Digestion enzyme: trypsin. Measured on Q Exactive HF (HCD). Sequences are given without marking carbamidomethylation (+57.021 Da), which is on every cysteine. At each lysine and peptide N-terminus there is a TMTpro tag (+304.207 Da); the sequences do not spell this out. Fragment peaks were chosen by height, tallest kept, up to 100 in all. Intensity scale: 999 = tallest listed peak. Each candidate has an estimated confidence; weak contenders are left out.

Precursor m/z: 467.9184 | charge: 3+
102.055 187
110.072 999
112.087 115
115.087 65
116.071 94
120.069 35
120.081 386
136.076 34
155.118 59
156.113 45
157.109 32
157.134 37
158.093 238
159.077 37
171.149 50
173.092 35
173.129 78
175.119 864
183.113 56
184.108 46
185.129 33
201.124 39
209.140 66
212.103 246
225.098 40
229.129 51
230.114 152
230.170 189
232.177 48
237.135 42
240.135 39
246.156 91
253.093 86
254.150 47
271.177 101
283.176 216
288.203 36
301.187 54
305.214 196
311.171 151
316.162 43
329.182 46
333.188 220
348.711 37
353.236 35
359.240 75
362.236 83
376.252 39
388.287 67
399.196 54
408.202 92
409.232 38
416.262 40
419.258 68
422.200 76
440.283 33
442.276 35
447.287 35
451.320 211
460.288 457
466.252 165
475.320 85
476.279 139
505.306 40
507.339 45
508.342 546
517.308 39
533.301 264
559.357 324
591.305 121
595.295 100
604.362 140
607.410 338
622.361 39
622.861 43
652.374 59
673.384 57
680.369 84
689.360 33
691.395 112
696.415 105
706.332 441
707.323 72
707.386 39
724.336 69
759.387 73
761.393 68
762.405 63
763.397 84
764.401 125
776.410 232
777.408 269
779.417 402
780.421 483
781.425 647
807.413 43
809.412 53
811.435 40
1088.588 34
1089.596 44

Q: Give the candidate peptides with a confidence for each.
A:
* GNDDHVTAIR, probability 0.99

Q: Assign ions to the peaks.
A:
Imm-H 110.07
Imm-R-NH3 112.09
y1-H2O 157.11
y1-NH3 158.09
y1 175.12
y2-NH3 271.18
y2 288.20
intact tag 305.21
y6++ 348.71
y3 359.24
b1 362.24
b5++ 422.20
y4-H2O 442.28
y4 460.29
b2 476.28
y5 559.36
b3 591.31
y6 696.42
b4 706.33
y7 811.44
Likely interfering peptide: NGGFEEGPHR, charge 3, m/z 468.57; its peaks: y3 409.23, y4 466.25, b3 533.30, y5 595.30, b4 680.37, y6 724.34, b5 809.41